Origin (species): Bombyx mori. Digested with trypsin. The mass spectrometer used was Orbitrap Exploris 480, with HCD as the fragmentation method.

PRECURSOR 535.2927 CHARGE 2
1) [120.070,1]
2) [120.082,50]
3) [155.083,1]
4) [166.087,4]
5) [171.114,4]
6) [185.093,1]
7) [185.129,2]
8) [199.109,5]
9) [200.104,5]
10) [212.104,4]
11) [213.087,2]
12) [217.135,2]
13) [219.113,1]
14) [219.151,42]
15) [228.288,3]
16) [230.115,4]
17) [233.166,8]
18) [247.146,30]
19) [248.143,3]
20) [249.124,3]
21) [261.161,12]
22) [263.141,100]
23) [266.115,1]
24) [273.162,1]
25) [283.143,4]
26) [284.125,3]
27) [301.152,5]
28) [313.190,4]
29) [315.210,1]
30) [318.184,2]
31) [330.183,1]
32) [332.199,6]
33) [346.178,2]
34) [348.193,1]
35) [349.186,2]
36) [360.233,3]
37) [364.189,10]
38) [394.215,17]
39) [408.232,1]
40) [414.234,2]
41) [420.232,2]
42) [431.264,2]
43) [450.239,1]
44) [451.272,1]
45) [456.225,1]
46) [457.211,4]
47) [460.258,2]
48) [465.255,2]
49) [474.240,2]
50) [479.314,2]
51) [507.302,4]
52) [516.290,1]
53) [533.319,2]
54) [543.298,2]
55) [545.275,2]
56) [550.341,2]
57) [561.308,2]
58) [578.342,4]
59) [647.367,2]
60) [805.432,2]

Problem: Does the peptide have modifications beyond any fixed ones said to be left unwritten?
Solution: The answer is no.

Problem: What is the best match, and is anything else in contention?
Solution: FVFLAQTPF (almost certain)

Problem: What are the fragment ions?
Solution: 120.082 -> Imm-F, 166.087 -> y1, 171.114 -> TP-CO internal, 185.129 -> LA internal, 199.109 -> TP internal, 200.104 -> AQ internal, 212.104 -> QT-H2O internal, 219.151 -> a2, 230.115 -> QT internal, 233.166 -> FL-CO internal, 247.146 -> b2, 261.161 -> FL internal, 263.141 -> y2, 283.143 -> AQT-H2O internal, 301.152 -> AQT internal, 313.190 -> LAQ internal, 332.199 -> FLA internal, 346.178 -> y3-H2O, 360.233 -> VFL internal, 364.189 -> y3, 394.215 -> b3, 414.234 -> LAQT internal, 431.264 -> VFLA internal, 460.258 -> FLAQ internal, 474.240 -> y4-H2O, 507.302 -> b4, 545.275 -> y5-H2O, 550.341 -> a5, 578.342 -> b5, 805.432 -> y7-H2O

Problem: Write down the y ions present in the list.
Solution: y1, y2 and y3.